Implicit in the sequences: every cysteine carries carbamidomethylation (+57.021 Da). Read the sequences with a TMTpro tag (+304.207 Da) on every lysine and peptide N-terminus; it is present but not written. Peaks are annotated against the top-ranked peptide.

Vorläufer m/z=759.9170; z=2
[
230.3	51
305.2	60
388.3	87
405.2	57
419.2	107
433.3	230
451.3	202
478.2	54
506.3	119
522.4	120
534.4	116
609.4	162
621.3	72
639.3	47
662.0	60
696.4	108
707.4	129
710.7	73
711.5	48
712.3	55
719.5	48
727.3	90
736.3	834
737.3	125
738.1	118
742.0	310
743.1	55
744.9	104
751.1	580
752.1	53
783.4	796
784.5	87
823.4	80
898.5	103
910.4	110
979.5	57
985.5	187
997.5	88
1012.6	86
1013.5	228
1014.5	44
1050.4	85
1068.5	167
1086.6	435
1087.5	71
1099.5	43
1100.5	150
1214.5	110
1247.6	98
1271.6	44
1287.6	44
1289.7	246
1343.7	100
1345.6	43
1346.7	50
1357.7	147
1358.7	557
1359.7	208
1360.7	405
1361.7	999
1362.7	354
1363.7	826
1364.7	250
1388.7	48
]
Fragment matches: 451.3 = y1, 522.4 = y2, 609.4 = y3, 696.4 = y4, 783.4 = y5, 898.5 = y6, 985.5 = y7, 1086.6 = y8, 534.4 = b2, 621.3 = b3, 736.3 = b4, 823.4 = b5, 910.4 = b6, 997.5 = b7, 1068.5 = b8, 979.5 = b7-H2O, 1050.4 = b8-H2O, 405.2 = a1, 506.3 = a2, 433.3 = b1 or y1-H2O, 751.1 = parent-H2O(2+), 737.3 = b4 M+1, 784.5 = y5 M+1, 1087.5 = y8 M+1
Peptide call: QTSDSSSAK
Assignment confidence: almost certain
Also possible: none in contention
Modified residues: only the fixed ones
Molecular formula: C50[13C]14H109N13[15N]4O24
Precursor error: +0.8 ppm
Matched intensity: 43%
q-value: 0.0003
Source protein: Serine/threonine-protein kinase RIO1 (RIOK1, Q9BRS2)
Species: Homo sapiens

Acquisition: In terms of species, the sample is from Homo sapiens. Conditions of this sample: strain: HEK293; material: streptavidin pulldown of cell lysate; extract: biotinylated proteins (BASU proximity labelling, streptavidin enrichment); mixed conditions: ZIKV sfRNA-BoxB or control RNA motif, Zika virus or mock infection. Cleaved with trypsin. Mass spectrometer: Q Exactive HF. Fragmentation method: CID. Fragment masses are of low resolution, good to about 0.5 m/z.